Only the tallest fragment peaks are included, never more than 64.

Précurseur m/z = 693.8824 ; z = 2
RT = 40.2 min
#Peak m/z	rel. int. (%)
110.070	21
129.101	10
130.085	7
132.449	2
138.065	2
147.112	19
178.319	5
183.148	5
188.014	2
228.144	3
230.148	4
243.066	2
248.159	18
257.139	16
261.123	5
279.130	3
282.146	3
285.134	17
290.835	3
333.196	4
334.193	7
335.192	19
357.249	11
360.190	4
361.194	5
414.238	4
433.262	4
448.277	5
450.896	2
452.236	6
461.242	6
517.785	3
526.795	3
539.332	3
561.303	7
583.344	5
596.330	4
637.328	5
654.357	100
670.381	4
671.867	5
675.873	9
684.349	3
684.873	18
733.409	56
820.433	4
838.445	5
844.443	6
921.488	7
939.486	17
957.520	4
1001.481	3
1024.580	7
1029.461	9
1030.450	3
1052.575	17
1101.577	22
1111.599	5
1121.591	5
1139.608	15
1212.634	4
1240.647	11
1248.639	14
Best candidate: RAPTLDPSTLSTK, probability 99%
Modifications: none | Monoisotopic mass: 1385.7514 Da | Bonds covered: 8 of 12 | Source protein: NAD(P)-binding domain-containing protein (FGENESH: predicted gene_3.93, A0A0K3CF23) | Protein's organism: Rhodotorula toruloides | Precursor neutral mass: 1385.750 Da | Order not fixed by the main ion series: R1-A2, P3-L5, P7-S8
Peak labels: 147.112 y1, 248.159 y2, 335.192 y3, 448.277 y4, 733.409 y7, 228.144 b2, 539.332 b5, 654.357 b6, 838.445 b8, 939.486 b9, 1052.575 b10, 526.795 b10^2, 1139.608 b11, 1240.647 b12, 129.101 y1-18, 130.085 y1-17, 230.148 y2-18, 1212.634 y12-18, 637.328 b6-17, 820.433 b8-18, 921.488 b9-18, 461.242 b9-18^2, 517.785 b10-18^2, 1121.591 b11-18, 561.303 b11-18^2, 1024.580 a10, 684.873 prec-18^2
Probable co-eluting peptide: HFGSLSSSPEPIK, 2+, precursor 693.36. Ions: 285.134 b2, 357.249 y3, 583.344 y5, 670.381 y6, 844.443 y8, 957.520 y9, 1029.461 b10, 1101.577 y11, 1248.639 y12

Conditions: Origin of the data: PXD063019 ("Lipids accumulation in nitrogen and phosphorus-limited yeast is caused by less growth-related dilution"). Species listed for the study: Yarrowia lipolytica and Rhodotorula toruloides. Experimental condition: strain: IFO0880; material: cells; method: label-free data-dependent acquisition, Orbitrap Fusion Lumos. Protein cleavage by trypsin. Fragmentation | HCD.